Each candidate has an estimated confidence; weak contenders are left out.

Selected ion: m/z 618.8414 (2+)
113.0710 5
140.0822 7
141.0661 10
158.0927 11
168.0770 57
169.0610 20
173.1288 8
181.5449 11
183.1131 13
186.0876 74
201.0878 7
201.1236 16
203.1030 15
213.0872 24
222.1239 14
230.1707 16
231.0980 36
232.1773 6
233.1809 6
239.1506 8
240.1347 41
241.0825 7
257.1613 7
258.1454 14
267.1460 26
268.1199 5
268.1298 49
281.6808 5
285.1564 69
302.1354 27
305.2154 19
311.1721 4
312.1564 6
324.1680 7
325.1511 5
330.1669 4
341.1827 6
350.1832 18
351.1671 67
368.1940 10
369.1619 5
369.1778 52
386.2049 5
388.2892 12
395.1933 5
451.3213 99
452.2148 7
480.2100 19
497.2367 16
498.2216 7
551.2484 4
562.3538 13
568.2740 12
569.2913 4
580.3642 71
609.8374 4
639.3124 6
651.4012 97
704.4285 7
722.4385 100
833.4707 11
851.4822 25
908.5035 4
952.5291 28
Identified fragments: 158.0927 a2, 168.0770 b2-H2O, 169.0610 b2-NH3, 173.1288 int. VT-CO, 183.1131 int. VT-H2O, 186.0876 b2, 201.0878 int. EA, 201.1236 int. VT, 203.1030 int. TE-CO, 213.0872 int. TE-H2O, 231.0980 int. TE, 240.1347 int. GVT-H2O, 257.1613 a3, 258.1454 int. GVT, 267.1460 b3-H2O, 268.1298 b3-NH3, 285.1564 b3, 302.1354 int. TEA, 305.2154 intact tag, 312.1564 int. VTE-H2O, 330.1669 int. VTE, 368.1940 b4-H2O, 369.1778 b4-NH3, 386.2049 b4, 451.3213 y1, 497.2367 b5-H2O, 498.2216 b5-NH3, 562.3538 y2-H2O, 568.2740 b6-H2O, 580.3642 y2, 609.8374 precursor-H2O^2, 639.3124 b7-H2O, 651.4012 y3, 704.4285 y4-H2O, 722.4385 y4, 833.4707 y5-H2O, 851.4822 y5, 952.5291 y6
Rank 1: QGVTEAAEK(+304.21)
Confidence in the match: confident, 99%
Close rivals: none close
Modifications: a TMTpro tag on K9 | Molecular formula: C46[13C]7H90N12[15N]2O19 | Precursor mass error: +0.0 ppm | Cleavages seen: 7 of 8 | Measured neutral mass: 1235.668 Da

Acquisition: This one is from Mus musculus. Recorded for this sample: strain: Ts65Dn x B6C3F1 offspring; material: cerebral cortex synaptic fraction; extract: Triton-insoluble synaptic fraction. Protease: trypsin. The instrument was Orbitrap Fusion.